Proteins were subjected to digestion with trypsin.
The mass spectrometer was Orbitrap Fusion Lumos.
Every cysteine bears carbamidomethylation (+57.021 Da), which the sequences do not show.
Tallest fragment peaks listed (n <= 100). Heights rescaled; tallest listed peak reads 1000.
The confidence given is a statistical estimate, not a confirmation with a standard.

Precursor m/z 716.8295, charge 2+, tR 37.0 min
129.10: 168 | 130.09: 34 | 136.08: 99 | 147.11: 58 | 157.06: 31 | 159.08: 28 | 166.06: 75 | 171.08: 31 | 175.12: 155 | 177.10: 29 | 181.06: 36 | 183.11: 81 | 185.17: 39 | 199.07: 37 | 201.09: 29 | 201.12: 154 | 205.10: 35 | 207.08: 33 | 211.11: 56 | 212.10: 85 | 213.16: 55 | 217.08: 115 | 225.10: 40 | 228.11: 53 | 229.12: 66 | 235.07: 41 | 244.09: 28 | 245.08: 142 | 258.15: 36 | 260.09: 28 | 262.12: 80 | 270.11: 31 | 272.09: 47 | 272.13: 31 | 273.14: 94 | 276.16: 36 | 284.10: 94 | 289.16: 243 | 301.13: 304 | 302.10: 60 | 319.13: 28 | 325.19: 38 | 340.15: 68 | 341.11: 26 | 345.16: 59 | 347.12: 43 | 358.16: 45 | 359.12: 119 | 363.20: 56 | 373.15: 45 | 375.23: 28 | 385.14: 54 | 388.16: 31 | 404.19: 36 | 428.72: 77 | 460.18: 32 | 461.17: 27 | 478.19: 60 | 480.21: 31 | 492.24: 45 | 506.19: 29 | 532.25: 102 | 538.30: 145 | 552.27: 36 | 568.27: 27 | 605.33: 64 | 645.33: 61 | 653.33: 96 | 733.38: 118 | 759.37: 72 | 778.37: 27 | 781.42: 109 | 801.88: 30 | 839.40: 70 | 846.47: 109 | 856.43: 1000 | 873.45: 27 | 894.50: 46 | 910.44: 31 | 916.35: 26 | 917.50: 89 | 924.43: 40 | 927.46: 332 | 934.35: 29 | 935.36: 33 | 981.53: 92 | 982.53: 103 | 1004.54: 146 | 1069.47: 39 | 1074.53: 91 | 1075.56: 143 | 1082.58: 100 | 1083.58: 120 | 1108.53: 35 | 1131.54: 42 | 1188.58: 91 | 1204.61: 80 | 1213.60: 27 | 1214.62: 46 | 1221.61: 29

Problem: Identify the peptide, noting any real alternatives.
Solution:
- DEGGFAPNIQDNR (0.99)

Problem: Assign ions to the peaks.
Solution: 856.43: y7, 927.46: y8, 289.16: y2, 175.12: y1, 245.08: b2, 359.12: b4, 217.08: a2, 532.25: y4, 1074.53: y9, 1188.58: y11, 262.12: internal-GGF, 428.72: y7^2+, 759.37: y6, 839.40: y7-17, 645.33: y5, 302.10: b3, 478.19: a5, 1131.54: y10, 325.19: internal-PNI, 404.19: y3, 272.13: y2-17, 910.44: y8-17, 506.19: b5, 244.09: internal-EGG, 568.27: internal-PNIQD, 341.11: b4-18

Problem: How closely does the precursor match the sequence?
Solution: The calculated m/z equals 716.8262; accordingly, the error equals +4.6 ppm.